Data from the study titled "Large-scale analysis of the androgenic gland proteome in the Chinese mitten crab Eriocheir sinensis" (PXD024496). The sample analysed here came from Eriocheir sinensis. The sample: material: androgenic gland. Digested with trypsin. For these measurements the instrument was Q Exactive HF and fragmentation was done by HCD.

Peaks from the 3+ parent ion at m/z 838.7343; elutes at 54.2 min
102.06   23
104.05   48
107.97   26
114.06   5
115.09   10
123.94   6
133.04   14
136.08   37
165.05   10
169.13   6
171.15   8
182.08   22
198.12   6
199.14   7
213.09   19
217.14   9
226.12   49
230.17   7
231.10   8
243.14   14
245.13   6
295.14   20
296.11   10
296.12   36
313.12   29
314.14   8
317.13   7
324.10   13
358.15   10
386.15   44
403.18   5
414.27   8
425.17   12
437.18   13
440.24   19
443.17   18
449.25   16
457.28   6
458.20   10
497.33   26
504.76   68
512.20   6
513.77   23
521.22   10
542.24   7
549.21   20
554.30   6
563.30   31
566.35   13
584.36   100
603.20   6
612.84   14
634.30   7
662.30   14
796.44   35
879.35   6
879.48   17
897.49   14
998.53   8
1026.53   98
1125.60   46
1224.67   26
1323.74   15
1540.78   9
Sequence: [+229.1629]-GPLSPDTEVVVGC[+57.0215]PQC[+57.0215]YLMY
Estimated confidence: 99%
Mods: a TMT 6/10/11-plex tag on the N-terminus, carbamidomethylation on C13 and carbamidomethylation on C16 | Monoisotopic mass: 2513.1843 Da | Mass error: -1.3 ppm | Intensity explained: 71% | Backbone bonds with an ion: 11 of 19 | Protein: Triosephosphate isomerase (E2IQA7) | Termini: one end was not made by the enzyme | Order taken from the database: G1-L3, P5-D6, G12-C13, P14-L18
What each peak is:
182.08	y1
313.12	y2
497.33	b3
584.36	b4
796.44	b6
897.49	b7
1026.53	b8
1125.60	b9
1224.67	b10
1323.74	b11
1540.78	b13
566.35	b4-H2O
879.48	b7-H2O
998.53	a8
171.15	int(VV-CO)
198.12	int(PQ-CO)
199.14	int(VV)
213.09	int(PD)
217.14	int(LM-CO)
226.12	int(PQ)
231.10	int(TE)
245.13	int(LM)
296.11	int(C[+57.0215]Y-CO)
296.12	int(PDT-H2O)
314.14	int(PDT)
317.13	int(VGC[+57.0215])
324.10	int(C[+57.0215]Y)
386.15	int(C[+57.0215]PQ)
437.18	int(C[+57.0215]YL)
443.17	int(PDTE)
542.24	int(PDTEV)
549.21	int(PQC[+57.0215]Y)
662.30	int(PQC[+57.0215]YL)
102.06	Imm-E
104.05	Imm-M
133.04	Imm-C(cam)
136.08	Imm-Y
230.17	intact tag